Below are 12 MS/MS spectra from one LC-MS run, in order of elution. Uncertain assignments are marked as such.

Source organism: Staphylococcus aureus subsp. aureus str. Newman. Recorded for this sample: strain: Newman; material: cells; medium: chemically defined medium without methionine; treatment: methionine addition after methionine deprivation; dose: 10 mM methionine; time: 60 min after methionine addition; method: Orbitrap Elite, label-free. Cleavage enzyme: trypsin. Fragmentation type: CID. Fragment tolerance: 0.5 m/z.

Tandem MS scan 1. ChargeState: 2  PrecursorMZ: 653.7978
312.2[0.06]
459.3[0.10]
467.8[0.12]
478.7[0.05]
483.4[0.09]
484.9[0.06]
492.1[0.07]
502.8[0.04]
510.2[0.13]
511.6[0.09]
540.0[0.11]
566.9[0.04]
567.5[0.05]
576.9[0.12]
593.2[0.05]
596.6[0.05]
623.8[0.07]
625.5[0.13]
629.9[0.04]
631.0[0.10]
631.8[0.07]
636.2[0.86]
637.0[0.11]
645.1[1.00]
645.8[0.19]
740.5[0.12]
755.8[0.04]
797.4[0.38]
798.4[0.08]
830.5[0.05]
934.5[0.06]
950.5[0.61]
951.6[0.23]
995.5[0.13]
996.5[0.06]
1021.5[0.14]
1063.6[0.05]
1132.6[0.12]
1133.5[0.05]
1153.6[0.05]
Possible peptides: {"GPMSHGSH(cam)FHR": "70%"}
Annotated peaks: 312.2 = y2, 459.3 = y3, 467.8 = y7^2+, 492.1 = b5-18, 510.2 = b5, 511.6 = y8^2+, 566.9 = b10^2+, 576.9 = y9^2+, 625.5 = y10^2+, 645.1 = precursor-18^2+, 740.5 = y5, 797.4 = y6, 798.4 = y6 iso1, 830.5 = b8-18, 934.5 = y7, 995.5 = b9, 996.5 = b9 iso1, 1021.5 = y8, 1132.6 = b10, 1133.5 = b10 iso1

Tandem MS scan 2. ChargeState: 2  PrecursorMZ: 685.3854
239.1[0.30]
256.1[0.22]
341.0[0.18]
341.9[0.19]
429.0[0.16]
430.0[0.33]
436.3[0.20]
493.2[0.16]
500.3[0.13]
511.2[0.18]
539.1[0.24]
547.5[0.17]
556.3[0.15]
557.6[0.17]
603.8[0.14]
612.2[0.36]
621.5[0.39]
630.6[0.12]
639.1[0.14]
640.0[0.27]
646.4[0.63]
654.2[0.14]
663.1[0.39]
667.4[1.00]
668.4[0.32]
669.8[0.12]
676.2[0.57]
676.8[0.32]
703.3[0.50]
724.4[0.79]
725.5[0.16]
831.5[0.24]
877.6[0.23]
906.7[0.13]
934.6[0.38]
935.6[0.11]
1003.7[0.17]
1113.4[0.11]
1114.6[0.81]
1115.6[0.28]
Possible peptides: {"VRPSVK(cam)PIC(cam)EK": "60%", "VRPSVKPIC(cam)E(cam)K": "15%"}
The fragments leave the site open.
Annotated peaks for the first candidate: 239.1 = b2-17, 256.1 = b2, 436.3 = y3, 500.3 = y8-18^2+, 646.4 = y5, 676.2 = precursor-18^2+, 724.4 = b6, 725.5 = b6 iso1, 831.5 = y6, 934.6 = b8, 935.6 = b8 iso1, 1114.6 = y9, 1115.6 = y9 iso1

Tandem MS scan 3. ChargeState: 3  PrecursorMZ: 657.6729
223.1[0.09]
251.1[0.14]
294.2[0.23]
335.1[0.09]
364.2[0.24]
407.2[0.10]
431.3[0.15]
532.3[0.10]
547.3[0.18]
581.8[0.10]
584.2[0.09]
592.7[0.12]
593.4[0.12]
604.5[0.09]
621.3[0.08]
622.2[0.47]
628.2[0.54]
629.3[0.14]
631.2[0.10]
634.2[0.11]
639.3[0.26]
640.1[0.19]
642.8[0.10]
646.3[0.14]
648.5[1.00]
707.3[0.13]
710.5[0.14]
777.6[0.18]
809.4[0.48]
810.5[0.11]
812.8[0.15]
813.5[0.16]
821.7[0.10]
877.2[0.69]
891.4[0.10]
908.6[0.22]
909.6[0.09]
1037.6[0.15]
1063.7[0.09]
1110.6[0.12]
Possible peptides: {"(cam)-TSHITIVVSDGKEEAKEA": "50%", "TSH(cam)ITIVVSDGKEEAKEA": "25%"}
The fragments leave the site open.
Annotated peaks for the first candidate: 431.3 = y8^2+, 532.3 = y10^2+, 547.3 = y5, 581.8 = y11^2+, 584.2 = b11^2+, 628.2 = b17^3+, 631.2 = y12^2+, 648.5 = b12^2+, 710.5 = b6, 777.6 = b14^2+, 809.4 = b7, 810.5 = b7 iso1, 812.8 = b15^2+, 877.2 = b16^2+, 908.6 = b8, 909.6 = b8 iso1, 1063.7 = y10, 1110.6 = b10

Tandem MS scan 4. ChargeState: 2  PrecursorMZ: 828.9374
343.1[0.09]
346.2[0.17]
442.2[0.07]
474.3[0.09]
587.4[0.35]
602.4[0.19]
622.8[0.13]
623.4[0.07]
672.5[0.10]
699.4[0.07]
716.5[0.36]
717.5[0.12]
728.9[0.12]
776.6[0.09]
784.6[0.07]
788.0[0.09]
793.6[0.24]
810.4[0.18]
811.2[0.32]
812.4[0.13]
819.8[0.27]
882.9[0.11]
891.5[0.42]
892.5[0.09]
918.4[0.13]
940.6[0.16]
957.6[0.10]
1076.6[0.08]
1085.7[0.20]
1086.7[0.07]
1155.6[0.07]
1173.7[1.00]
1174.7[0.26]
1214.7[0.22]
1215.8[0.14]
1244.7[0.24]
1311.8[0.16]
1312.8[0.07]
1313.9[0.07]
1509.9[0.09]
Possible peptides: {"VNEVEQQINGADLVK picked at isotope +1": "99%"}
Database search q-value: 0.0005
Annotated peaks: 343.1 = b3, 442.2 = b4, 474.3 = y4, 602.4 = y6, 716.5 = y7, 717.5 = y7 iso1, 810.4 = b7-17, 819.8 = precursor-18^2+, 940.6 = b8, 957.6 = y9, 1085.7 = y10, 1086.7 = y10 iso1, 1214.7 = y11, 1215.8 = y11 iso1, 1509.9 = b14

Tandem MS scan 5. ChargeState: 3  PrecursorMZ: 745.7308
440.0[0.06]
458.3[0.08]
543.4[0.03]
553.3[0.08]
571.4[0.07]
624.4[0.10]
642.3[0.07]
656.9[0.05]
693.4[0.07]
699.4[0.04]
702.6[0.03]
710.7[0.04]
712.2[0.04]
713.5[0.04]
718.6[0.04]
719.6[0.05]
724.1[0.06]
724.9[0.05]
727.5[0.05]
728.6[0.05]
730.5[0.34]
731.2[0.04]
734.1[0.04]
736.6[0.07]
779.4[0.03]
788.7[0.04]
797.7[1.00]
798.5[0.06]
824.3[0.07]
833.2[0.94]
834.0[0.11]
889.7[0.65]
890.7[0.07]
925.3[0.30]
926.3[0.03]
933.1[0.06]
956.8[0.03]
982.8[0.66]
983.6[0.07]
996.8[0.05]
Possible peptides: {"TGIDALAPALGSVH(cam)GPYKGEPK": "20%", "TGIDALAPALGSVHGPYK(cam)GEPK": "10%"}
The fragments leave the site open.
Annotated peaks for the first candidate: 458.3 = b5, 571.4 = b6, 624.4 = b7-18, 642.3 = b7, 656.9 = y12^2+, 713.5 = y13^2+, 797.7 = y15^2+, 833.2 = y16^2+, 889.7 = y17^2+, 925.3 = y18^2+, 982.8 = y19^2+

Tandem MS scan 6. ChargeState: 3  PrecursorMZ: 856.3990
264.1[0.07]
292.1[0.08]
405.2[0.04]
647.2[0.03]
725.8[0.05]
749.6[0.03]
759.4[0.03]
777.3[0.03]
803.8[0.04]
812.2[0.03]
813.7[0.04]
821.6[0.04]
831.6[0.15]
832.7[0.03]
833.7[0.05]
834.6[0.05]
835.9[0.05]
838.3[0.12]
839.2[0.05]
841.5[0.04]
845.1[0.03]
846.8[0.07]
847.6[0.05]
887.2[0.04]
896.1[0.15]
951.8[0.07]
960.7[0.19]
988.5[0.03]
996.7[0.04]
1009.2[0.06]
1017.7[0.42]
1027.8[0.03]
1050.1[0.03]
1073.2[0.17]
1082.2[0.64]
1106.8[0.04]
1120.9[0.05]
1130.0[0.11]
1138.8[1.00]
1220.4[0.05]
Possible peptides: {"(cam)-AYLENEEEDNPTIGDM(ox)IGDKLK": "35%"}
Annotated peaks: 264.1 = a2, 292.1 = b2, 405.2 = b3, 777.3 = b6, 831.6 = y15^2+, 896.1 = y16^2+, 960.7 = y17^2+, 1017.7 = y18^2+, 1073.2 = y19-18^2+, 1082.2 = y19^2+, 1138.8 = y20^2+

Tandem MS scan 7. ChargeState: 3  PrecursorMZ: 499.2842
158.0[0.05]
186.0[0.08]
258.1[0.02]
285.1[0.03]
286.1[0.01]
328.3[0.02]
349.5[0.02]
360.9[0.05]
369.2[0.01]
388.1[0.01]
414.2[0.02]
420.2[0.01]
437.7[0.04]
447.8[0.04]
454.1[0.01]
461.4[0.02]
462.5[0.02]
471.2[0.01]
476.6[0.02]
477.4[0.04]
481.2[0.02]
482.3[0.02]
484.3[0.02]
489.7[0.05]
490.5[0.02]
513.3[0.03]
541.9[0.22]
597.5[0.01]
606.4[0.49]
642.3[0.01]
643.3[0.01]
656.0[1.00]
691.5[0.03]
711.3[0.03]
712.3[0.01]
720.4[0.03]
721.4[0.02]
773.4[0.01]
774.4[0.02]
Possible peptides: {"(cam)-GAVEGWIAVVKPGR": "70%"}
Annotated peaks: 186.0 = b2, 285.1 = b3, 414.2 = b4, 437.7 = y12^3+, 513.3 = y9^2+, 541.9 = y10^2+, 606.4 = y11^2+, 656.0 = y12^2+, 691.5 = y13^2+

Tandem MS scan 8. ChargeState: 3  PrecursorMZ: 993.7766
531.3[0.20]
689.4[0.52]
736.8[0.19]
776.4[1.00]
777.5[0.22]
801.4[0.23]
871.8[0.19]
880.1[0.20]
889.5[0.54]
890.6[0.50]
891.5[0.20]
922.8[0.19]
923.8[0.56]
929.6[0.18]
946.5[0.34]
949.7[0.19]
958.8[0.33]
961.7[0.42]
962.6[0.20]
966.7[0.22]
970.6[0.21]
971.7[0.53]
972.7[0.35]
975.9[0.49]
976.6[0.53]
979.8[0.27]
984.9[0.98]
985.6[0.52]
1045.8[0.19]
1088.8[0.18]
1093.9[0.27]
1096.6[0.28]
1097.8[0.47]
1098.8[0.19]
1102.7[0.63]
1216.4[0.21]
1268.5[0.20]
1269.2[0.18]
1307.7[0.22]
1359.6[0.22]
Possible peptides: {"YEFNNDYREQLEAN(deam)GM(ox)VISGTSPDGR": "95%"}
Error: +3.1 ppm; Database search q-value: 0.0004
Annotated peaks: 531.3 = y5, 689.4 = y7, 736.8 = b11^2+, 776.4 = y8, 777.5 = y8 iso1, 801.4 = b12^2+, 889.5 = y9, 922.8 = b15^2+, 946.5 = b7, 970.6 = y10-18, 1102.7 = b18^2+, 1268.5 = b22^2+, 1307.7 = y13, 1359.6 = b10

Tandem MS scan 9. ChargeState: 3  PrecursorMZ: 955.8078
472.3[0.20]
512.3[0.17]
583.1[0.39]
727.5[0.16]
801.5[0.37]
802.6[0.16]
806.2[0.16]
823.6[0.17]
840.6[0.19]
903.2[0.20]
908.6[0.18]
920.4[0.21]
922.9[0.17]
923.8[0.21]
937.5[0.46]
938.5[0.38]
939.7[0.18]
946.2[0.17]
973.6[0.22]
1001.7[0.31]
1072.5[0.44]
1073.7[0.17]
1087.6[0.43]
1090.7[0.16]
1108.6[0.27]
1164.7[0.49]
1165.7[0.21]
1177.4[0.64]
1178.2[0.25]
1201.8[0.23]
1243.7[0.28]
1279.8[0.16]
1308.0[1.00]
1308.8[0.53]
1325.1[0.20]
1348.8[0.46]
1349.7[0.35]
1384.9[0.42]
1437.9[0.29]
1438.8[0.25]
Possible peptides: {"HLGGFPISGQFLAC(cam)TN(deam)PQVIEQHDAK": "65%", "HLGGFPISGQFLAC(cam)TNPQ(deam)VIEQHDAK": "15%", "HLGGFPISGQ(deam)FLAC(cam)TNPQVIEQHDAK": "10%"}
The fragments leave the site open.
Annotated peaks for the first candidate: 512.3 = b5, 583.1 = y10^2+, 727.5 = y6, 806.2 = y14^2+, 840.6 = y7, 1072.5 = y19^2+, 1164.7 = y10, 1165.7 = y10 iso1, 1177.4 = y21^2+, 1279.8 = y23^2+ or y11, 1308.0 = y24^2+, 1325.1 = b24^2+

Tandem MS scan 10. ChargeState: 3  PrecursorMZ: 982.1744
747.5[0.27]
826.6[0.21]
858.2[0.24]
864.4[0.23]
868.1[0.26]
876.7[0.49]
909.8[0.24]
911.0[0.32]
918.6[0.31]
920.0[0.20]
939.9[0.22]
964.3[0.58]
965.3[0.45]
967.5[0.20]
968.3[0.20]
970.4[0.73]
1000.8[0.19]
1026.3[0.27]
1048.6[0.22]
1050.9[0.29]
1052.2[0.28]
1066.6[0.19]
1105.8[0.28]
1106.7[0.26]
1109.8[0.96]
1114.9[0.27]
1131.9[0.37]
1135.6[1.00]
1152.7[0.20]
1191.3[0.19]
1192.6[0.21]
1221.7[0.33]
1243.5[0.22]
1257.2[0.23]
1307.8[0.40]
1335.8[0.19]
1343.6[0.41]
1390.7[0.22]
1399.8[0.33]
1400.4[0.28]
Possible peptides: none found

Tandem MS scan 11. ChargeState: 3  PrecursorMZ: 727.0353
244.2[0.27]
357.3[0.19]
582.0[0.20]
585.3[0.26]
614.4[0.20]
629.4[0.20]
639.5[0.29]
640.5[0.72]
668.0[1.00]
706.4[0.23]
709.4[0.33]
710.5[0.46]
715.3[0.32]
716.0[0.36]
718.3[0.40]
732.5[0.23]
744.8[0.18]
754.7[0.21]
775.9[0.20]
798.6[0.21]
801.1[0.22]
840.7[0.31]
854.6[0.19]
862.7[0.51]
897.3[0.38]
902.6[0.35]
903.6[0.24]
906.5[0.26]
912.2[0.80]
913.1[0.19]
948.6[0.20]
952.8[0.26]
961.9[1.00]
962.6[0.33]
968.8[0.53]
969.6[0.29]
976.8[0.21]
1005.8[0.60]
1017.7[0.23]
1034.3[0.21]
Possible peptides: {"(cam)-ISEIEKM(ox)EEDGLFEVLPK": "60%"}
Annotated peaks: 244.2 = y2, 357.3 = y3, 582.0 = b9^2+, 585.3 = y5, 629.4 = b5, 639.5 = b10^2+, 668.0 = b11^2+, 732.5 = y6, 775.9 = y13^2+, 840.7 = y14^2+, 862.7 = b14^2+, 897.3 = y15^2+, 902.6 = y8, 903.6 = y8 iso1, 912.2 = b15^2+, 961.9 = y16^2+, 968.8 = b16^2+, 1017.7 = y9

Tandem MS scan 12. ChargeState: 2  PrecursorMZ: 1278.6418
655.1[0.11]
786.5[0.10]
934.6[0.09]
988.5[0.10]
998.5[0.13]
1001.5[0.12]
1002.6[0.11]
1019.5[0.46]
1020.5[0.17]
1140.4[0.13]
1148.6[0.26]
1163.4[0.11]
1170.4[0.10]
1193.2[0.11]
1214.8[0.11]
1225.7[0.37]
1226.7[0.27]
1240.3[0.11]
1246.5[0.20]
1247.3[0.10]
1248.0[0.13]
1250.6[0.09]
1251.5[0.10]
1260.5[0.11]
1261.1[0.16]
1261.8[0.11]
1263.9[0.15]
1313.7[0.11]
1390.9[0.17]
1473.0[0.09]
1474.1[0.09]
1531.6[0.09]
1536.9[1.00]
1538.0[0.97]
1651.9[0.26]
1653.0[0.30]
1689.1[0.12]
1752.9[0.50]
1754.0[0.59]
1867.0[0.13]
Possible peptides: {"FISNNNITDPTLNLAM(ox)EEYVLK picked at isotope +1": "85%"}
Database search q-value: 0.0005
Annotated peaks: 786.5 = b7-17, 998.5 = y8, 1001.5 = b9-18, 1019.5 = b9, 1020.5 = b9 iso1, 1148.6 = y20^2+, 1225.7 = y10, 1226.7 = y10 iso1, 1313.7 = b12-17, 1536.9 = y13, 1538.0 = y13 iso1, 1651.9 = y14, 1653.0 = y14 iso1, 1752.9 = y15, 1754.0 = y15 iso1